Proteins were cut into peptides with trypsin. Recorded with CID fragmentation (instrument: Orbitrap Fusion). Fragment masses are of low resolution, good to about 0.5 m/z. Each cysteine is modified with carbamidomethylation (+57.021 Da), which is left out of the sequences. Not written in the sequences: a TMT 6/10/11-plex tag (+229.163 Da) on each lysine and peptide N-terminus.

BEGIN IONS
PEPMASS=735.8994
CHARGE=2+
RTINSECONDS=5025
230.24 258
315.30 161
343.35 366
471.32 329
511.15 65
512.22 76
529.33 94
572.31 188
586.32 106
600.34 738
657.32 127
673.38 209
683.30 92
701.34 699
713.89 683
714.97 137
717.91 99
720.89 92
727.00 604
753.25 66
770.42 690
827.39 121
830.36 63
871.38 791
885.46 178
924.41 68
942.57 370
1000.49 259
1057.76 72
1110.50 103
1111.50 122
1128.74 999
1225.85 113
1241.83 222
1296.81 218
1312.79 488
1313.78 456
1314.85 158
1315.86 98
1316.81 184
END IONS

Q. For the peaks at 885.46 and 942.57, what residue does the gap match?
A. Observed difference: 57.11. Matching residue: glycine (G). Residue mass: 57.02.

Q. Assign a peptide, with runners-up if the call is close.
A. IQETPSGPWAR
Match probability: 99%
Other possibilities: nothing close

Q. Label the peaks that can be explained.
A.
y10	1128.74
y8	871.38
b3	600.34
b4	701.34
y7	770.42
precursor-H2O^2+	727.00
b7	942.57
b1	343.35
b2	471.32
y9	1000.49
b10	1296.81
y6	673.38
a3	572.31
b6	885.46
a1	315.30
y10-NH3	1111.50
y5	586.32
y10-H2O	1110.50
y4	529.33
b4-H2O	683.30
y4-NH3	512.22
b7-H2O	924.41
y7-NH3	753.25
y4-H2O	511.15

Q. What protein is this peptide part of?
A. Oxidoreductase (PAPYR_3348, A0ABQ8URJ6), residues 353 to 363.

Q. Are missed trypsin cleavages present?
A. Zero.

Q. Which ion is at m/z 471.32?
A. That's b2 at m/z 471.32, in other words the first 2 residues (IQ), charge 1+.